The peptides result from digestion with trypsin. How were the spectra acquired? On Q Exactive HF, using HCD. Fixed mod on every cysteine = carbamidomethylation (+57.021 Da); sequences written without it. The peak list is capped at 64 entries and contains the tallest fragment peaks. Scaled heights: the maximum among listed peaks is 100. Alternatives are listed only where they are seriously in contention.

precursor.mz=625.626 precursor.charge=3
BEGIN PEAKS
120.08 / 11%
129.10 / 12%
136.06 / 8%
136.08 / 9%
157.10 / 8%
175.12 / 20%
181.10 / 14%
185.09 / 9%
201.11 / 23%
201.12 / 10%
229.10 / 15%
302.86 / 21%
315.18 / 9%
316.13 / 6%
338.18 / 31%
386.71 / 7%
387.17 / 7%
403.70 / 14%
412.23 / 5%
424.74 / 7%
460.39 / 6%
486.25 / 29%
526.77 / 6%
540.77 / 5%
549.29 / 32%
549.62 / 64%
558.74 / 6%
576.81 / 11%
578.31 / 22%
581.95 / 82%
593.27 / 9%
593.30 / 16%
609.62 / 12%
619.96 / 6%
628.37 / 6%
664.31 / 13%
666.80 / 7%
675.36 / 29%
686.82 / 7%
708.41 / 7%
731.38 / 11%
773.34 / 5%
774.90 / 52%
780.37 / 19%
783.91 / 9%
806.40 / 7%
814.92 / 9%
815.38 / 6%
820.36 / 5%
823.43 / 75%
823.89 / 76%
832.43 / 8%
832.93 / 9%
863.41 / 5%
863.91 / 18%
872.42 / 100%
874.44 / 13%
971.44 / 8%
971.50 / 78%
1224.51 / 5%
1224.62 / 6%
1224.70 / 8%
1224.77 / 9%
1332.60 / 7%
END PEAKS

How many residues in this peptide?
16 residues in total.

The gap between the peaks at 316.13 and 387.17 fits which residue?
That is a gap of 71.04, so it matches alanine (A) (residue mass 71.04).

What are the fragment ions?
m/z 175.12: y1 +R
m/z 664.31: y5
m/z 874.44: y7 +PL
m/z 971.50: y8 +P
m/z 486.25: y8++
m/z 1332.60: y11 +PPS(+79.97)
m/z 666.80: y11++
m/z 780.37: y13++ +AR
m/z 823.89: y14++ +S
m/z 872.42: y15++ +P
m/z 581.95: y15+++
m/z 229.10: b2 +MP
m/z 316.13: b3 +S
m/z 387.17: b4 +A
m/z 731.38: y13-H3PO4++
m/z 774.90: y14-H3PO4++
m/z 815.38: y14-NH3++
m/z 823.43: y15-H3PO4++
m/z 863.41: y15-H2O++
m/z 863.91: y15-NH3++
m/z 806.40: b8-H3PO4
m/z 403.70: b8-H3PO4++
m/z 201.11: a2
m/z 619.96: precursor-NH3+++
m/z 157.10: internal PS-CO
m/z 185.09: internal PS
m/z 201.12: internal LS
m/z 315.18: internal SAR
m/z 412.23: internal PSAR

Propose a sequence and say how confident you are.
MPSARPPS(+79.97)PPLSSWER
Certainty: 99%